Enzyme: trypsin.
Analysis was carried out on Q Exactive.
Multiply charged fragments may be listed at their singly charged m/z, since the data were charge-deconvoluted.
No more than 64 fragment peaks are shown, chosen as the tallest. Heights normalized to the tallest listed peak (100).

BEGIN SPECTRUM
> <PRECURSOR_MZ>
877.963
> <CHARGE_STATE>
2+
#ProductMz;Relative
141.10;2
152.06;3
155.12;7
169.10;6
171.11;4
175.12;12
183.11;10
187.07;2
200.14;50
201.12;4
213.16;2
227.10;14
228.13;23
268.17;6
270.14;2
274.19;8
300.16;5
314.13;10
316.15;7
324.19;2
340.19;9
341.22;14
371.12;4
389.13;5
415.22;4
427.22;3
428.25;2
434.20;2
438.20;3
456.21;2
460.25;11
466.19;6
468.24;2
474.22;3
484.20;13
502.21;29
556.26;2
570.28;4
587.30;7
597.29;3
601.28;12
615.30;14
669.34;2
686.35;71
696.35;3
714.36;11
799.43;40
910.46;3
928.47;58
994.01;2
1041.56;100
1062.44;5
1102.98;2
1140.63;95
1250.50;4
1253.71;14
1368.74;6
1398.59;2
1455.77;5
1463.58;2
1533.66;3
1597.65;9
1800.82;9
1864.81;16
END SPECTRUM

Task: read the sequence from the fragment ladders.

A precursor at m/z 877.963 with charge 2+ means a neutral mass of 1753.911 Da.

Take water plus a proton (19.018) as the start and read the y series from the C-terminus:
y1 175.12: +156.10 = R
y2 274.19: +99.07 = V
y ion 460.25: +186.06 = a gap that may be W, or A + D, or E + G (this step gives no order)
y ion 686.35: +226.10 = a gap that may be E + P (this step gives no order)
y ion 799.43: +113.08 = L/I
y ion 928.47: +129.04 = E
y ion 1041.56: +113.09 = L/I
y ion 1140.63: +99.07 = V
y ion 1253.71: +113.08 = L/I
y ion 1368.74: +115.03 = D
y ion 1455.77: +87.03 = S
Last y -> MH+ (whole peptide): 299.15 = a gap that may be L/I + W (this step gives no order)

The b-ion series, read from the N-terminus, with a start of 1.007 (one proton):
b2 171.11: +170.10 = a gap that may be A + V, or G + L/I (this step gives no order)
b3 300.16: +129.05 = E
b5 502.21: +202.05 = a gap that may be D + S (this step gives no order)
b6 615.30: +113.09 = L/I
b7 714.36: +99.06 = V

These singly charged ions give only part of the sequence: [gap 170.10]ESDLVLEL[gap 226.10][gap 186.06]VR. Any L could be I.

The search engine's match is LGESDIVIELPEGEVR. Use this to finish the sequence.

LG accounts for the 170.10 gap (calc. 170.106).
PE accounts for the 226.10 gap (calc. 226.095).
GE accounts for the 186.06 gap (calc. 186.064).
Calculated mass 1753.910 Da; observed 1753.911 Da.

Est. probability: 99%
Identified fragments: 171.11 [b2], 175.12 [y1], 187.07 [int. GE], 213.16 [int. IV], 227.10 [int. PE], 274.19 [y2], 300.16 [b3], 316.15 [int. SDI], 340.19 [int. ELP], 389.13 [int. GESD], 415.22 [int. SDIV], 460.25 [y4], 474.22 [a5], 484.20 [b5-H2O], 502.21 [b5], 587.30 [a6], 597.29 [b6-H2O], 615.30 [b6], 686.35 [y6], 696.35 [b7-H2O], 714.36 [b7], 799.43 [y7], 910.46 [y8-H2O], 928.47 [y8], 1041.56 [y9], 1140.63 [y10], 1253.71 [y11], 1368.74 [y12], 1455.77 [y13]